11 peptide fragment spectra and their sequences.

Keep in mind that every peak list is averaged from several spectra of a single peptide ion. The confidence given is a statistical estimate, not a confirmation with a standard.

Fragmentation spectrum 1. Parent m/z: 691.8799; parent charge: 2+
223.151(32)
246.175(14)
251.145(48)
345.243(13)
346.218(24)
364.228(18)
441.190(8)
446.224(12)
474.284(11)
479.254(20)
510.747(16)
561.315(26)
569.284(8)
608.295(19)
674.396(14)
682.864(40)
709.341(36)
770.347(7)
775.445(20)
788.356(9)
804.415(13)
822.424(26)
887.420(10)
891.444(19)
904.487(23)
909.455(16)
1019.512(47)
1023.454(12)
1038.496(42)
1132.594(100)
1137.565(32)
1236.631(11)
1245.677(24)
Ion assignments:
223.151 → a2
246.175 → y2
251.145 → b2
345.243 → y3
346.218 → b3-18
364.228 → b3
446.224 → b8-18(2+)
474.284 → y4
479.254 → b4
510.747 → b9-18(2+)
561.315 → y5
569.284 → b10(2+)
608.295 → b5
674.396 → y6
682.864 → precursor-18(2+)
709.341 → b6
775.445 → y7
804.415 → b7-18
822.424 → b7
891.444 → b8-18
904.487 → y8
909.455 → b8
1019.512 → y9
1038.496 → b9
1132.594 → y10
1137.565 → b10
1236.631 → b11
1245.677 → y11
Candidate: HLLDETISEVVK
Certainty: 99%
Matched intensity: 94%
Stretches of unproven order: none

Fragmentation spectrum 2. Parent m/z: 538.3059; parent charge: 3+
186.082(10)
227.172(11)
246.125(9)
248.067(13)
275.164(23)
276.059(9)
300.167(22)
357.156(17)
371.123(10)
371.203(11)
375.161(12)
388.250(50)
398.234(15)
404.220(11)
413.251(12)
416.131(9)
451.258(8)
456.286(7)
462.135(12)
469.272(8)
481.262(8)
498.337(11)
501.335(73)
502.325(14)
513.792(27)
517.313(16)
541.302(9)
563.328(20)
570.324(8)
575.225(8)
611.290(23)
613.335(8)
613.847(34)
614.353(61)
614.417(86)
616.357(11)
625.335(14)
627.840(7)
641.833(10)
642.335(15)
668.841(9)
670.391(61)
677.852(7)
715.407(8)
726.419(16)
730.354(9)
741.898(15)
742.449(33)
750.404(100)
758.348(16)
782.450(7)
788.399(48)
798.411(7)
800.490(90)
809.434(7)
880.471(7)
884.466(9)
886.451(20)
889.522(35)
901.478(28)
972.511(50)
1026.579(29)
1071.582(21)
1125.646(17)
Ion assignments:
246.125 → a2
357.156 → internal-C[+57.0215]LT-18
371.203 → internal-LWA
375.161 → internal-C[+57.0215]LT
404.220 → y3
451.258 → internal-LTVH
513.792 → y8(2+)
517.313 → y4
563.328 → y9(2+)
613.847 → y10(2+)
614.353 → y5
670.391 → y11(2+)
741.898 → y12-17(2+)
742.449 → y6
750.404 → y12(2+)
889.522 → y7
1026.579 → y8
1125.646 → y9
Candidate: IC[+57.0215]LTVHFKPLWAK
Certainty: 99%
Matched intensity: 37%
Stretches of unproven order: W11-K13

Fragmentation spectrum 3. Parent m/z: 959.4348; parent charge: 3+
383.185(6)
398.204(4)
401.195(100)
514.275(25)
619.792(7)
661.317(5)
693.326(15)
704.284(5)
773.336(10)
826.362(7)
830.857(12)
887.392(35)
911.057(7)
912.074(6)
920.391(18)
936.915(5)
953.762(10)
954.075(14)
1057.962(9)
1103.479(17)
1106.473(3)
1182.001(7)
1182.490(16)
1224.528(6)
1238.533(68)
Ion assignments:
383.185 → y4-18
401.195 → y4
514.275 → y5
619.792 → b12(2+)
661.317 → y6
693.326 → b13(2+)
773.336 → b14(2+)
830.857 → b15(2+)
887.392 → b16(2+)
953.762 → precursor-17(3+)
1057.962 → b19(2+)
1103.479 → y10
1182.001 → b21(2+)
1182.490 → b21(2+) 13C
1238.533 → b22(2+)
Candidate: KC[+57.0215]VAHLTGEGNAFC[+57.0215]DLPEDTM[+15.9949]LPGEV
Certainty: 90%
Matched intensity: 82%
Source protein: Malate dehydrogenase [NADP], chloroplastic (P15719)
Protein's organism: Zea mays
Stretches of unproven order: K1-A12, P17-D19, P23-V26

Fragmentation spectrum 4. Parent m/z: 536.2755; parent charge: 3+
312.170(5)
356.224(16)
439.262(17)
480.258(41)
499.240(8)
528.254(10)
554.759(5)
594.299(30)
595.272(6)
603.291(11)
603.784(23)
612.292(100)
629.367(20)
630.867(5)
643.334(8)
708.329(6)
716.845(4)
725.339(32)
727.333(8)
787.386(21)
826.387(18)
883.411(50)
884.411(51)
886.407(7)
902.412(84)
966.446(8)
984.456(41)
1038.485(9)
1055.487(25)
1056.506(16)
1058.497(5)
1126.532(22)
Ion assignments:
312.170 → y2
480.258 → y4
499.240 → internal-PAATGT
528.254 → y10(2+)
554.759 → y11-18(2+)
594.299 → y5
603.291 → y12-18(2+)
603.784 → y12-17(2+)
612.292 → y12(2+)
716.845 → b16(2+)
725.339 → y6
826.387 → y7
883.411 → y8
884.411 → y8 13C
966.446 → y9-18
984.456 → y9
1055.487 → y10
1056.506 → y10 13C
1126.532 → y11
Candidate: GVGGLPAATGTMNPAHR
Certainty: 99%
Matched intensity: 70%
Stretches of unproven order: G1-L5, P14-A15

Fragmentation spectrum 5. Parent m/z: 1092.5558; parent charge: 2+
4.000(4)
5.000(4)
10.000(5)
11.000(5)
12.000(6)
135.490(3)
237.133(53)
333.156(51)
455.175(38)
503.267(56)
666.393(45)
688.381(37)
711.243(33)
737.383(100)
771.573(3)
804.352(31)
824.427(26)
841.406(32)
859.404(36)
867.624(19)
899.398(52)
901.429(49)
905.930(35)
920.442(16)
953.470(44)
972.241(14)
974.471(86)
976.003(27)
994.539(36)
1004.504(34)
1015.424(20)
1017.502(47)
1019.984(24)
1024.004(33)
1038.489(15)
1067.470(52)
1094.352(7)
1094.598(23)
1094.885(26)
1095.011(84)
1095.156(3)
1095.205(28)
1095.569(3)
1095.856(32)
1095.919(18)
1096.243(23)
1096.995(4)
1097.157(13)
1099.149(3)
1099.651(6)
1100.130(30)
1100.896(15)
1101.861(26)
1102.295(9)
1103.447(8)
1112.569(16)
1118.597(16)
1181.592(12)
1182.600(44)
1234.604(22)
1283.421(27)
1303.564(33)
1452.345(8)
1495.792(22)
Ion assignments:
237.133 → b2
333.156 → b3-18
455.175 → internal-NPEN
503.267 → y4
737.383 → y6
824.427 → y7
841.406 → b15(2+)
953.470 → b17-17(2+)
974.471 → y17(2+)
1004.504 → b9
1024.004 → y18(2+)
1067.470 → y9
Candidate: HVNPENVTLLDQSPHQLDK
Certainty: 90%
Matched intensity: 35%
Stretches of unproven order: N3-L9, D11-Q12, P14-H15, Q16-K19

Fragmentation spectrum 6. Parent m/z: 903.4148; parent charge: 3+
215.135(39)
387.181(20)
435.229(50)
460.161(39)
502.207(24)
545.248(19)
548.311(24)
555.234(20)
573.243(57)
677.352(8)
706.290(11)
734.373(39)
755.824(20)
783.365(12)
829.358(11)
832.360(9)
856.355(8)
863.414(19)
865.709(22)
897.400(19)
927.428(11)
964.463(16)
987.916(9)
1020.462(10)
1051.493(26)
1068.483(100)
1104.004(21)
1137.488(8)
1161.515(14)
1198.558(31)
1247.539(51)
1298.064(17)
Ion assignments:
215.135 → b2
387.181 → b4
435.229 → y3
502.207 → b5
545.248 → a6
548.311 → y4
555.234 → b6-18
573.243 → b6
677.352 → y5
706.290 → b13(2+)
734.373 → y6
755.824 → b14(2+)
783.365 → y13(2+)
829.358 → b15(2+)
856.355 → b9
863.414 → y7
865.709 → y23(3+)
897.400 → precursor-18(3+)
964.463 → y8
987.916 → b18(2+)
1051.493 → y9
1068.483 → y18(2+)
1104.004 → y19(2+)
1137.488 → b21(2+)
1161.515 → y20(2+)
1198.558 → y10
1247.539 → y22(2+)
1298.064 → y23(2+)
Candidate: ITGDDAPGETWHMVFSTEGEIPYR
Certainty: 99%
Matched intensity: 91%
Stretches of unproven order: G3-D4, P7-E9, T10-W11, H12-M13, P22-R24

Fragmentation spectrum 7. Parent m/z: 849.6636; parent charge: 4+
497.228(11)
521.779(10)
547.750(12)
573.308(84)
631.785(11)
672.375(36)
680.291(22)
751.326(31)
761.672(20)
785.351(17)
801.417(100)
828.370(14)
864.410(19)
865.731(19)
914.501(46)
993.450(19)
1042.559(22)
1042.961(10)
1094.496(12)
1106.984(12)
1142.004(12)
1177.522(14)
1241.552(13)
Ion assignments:
497.228 → b9(2+)
521.779 → y9(2+)
547.750 → b10(2+)
573.308 → y5
631.785 → b11-18(2+)
672.375 → y6
680.291 → b6
751.326 → b7
761.672 → b20(3+)
785.351 → b21(3+)
801.417 → y7
864.410 → b8
865.731 → b23(3+)
914.501 → y8
993.450 → b9
1042.559 → y9
1094.496 → b10
1142.004 → b20(2+)
1177.522 → b21(2+)
1241.552 → b22(2+)
Candidate: HNDELAALETWDNGKPYEQAAQIEVPMVAR
Certainty: 90%
Matched intensity: 94%
Stretches of unproven order: H1-A6, W11-A20, P26-R30

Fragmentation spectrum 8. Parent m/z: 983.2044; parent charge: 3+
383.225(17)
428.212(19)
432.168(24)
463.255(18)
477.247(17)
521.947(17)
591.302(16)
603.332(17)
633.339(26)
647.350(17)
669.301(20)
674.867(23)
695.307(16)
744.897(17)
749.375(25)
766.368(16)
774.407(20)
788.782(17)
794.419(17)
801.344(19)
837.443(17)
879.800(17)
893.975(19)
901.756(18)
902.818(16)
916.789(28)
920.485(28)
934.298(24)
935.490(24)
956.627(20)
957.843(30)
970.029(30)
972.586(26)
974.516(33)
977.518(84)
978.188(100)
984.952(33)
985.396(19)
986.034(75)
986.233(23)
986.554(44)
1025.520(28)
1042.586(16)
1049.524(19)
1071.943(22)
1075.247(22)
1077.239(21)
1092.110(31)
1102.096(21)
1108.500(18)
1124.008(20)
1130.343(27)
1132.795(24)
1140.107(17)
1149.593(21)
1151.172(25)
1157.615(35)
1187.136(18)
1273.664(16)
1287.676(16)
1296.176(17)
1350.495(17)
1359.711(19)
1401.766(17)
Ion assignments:
749.375 → b6
794.419 → b15-17(2+)
837.443 → y16(2+)
893.975 → y17(2+)
986.034 → y19(2+)
1042.586 → y20(2+)
1149.593 → b21-18(2+)
1157.615 → y22(2+)
1187.136 → b22(2+)
1359.711 → y25(2+)
Candidate: KTQYLDDIAILTGATVIRDEVGLSLDK
Certainty: 90%
Matched intensity: 17%
Stretches of unproven order: K1-T2, Q3-L5, A9-I10, T12-G22, L23-K27

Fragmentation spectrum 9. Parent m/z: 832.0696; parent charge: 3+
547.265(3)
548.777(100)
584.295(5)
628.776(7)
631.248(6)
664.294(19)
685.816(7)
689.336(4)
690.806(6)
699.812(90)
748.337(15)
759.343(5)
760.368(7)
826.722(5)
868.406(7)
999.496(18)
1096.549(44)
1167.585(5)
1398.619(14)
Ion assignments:
547.265 → y5
548.777 → y12(2+)
584.295 → y13(2+)
628.776 → b11(2+)
631.248 → b5
664.294 → b12(2+)
689.336 → y7
690.806 → b13-18(2+)
699.812 → b13(2+)
748.337 → b14(2+)
759.343 → b6
760.368 → y8
999.496 → y11
1096.549 → y12
1167.585 → y13
1398.619 → b13
Candidate: KEEEDKPAAEEAAPPAAAAAAAEEK
Certainty: 90%
Matched intensity: 95%
Stretches of unproven order: K1-D5, P7-E11, P15-A17, A21-K25

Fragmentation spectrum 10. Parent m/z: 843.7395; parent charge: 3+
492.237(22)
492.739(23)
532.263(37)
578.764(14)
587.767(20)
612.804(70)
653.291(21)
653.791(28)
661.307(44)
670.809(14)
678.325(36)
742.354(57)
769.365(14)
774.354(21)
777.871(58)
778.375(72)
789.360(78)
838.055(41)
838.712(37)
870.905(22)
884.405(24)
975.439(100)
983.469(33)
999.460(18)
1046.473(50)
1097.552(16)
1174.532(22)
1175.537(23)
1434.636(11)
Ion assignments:
492.237 → b9(2+)
492.739 → b9(2+) 13C
532.263 → y4
578.764 → y9-18(2+)
587.767 → y9(2+)
612.804 → b11(2+)
653.291 → y10(2+)
653.791 → y10(2+) 13C
661.307 → y5
678.325 → b12(2+)
742.354 → b13(2+)
769.365 → b14-17(2+)
777.871 → b14(2+)
778.375 → b14(2+) 13C
789.360 → y6
838.055 → precursor-17(3+)
870.905 → b15(2+)
884.405 → b8
975.439 → y7
983.469 → b9
999.460 → b17(2+)
1046.473 → y8
1174.532 → y9
1175.537 → y9 13C
Candidate: KPSEEANQVLQMQAWQEEVER
Certainty: 90%
Matched intensity: 90%
Stretches of unproven order: K1-Q8, L10-Q11, E18-R21

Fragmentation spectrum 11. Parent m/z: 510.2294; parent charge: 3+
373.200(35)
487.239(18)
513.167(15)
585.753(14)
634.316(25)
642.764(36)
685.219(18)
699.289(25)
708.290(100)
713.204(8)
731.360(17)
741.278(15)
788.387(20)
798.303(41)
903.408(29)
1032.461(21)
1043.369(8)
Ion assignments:
373.200 → y3
487.239 → y4
513.167 → internal-MDHE
634.316 → y5
642.764 → y11(2+)
699.289 → y12-18(2+)
708.290 → y12(2+)
731.360 → y6
741.278 → b6
788.387 → y7
798.303 → b7
903.408 → y8
1032.461 → y9
Candidate: IMDHEDGPFNPEK
Certainty: 99%
Matched intensity: 89%
Stretches of unproven order: D3-H4, P11-K13

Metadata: Species sampled: Zea mays. Fragmentation method: CID.